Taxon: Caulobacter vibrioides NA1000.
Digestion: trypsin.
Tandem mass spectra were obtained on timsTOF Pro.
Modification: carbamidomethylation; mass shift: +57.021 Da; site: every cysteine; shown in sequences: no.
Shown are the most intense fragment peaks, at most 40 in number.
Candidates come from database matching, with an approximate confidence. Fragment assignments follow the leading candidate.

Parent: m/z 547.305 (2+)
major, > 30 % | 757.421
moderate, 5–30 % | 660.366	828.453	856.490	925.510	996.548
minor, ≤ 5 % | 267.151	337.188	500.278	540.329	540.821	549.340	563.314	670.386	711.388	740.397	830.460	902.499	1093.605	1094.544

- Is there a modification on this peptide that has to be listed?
  Negative.

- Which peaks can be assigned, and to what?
  563.314 y_5+; 660.366 y_6+ +P; 757.421 y_7+ +P; 828.453 y_8+ +A; 925.510 y_9+ +P; 996.548 y_10+ +A; 337.188 b_4+; 740.397 y_7-NH3+; 1093.605 precursor+

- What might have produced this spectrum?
  PAPAPPSVTTR
Match probability: 99%

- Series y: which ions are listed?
  y5, y6, y7, y8, y9 and y10.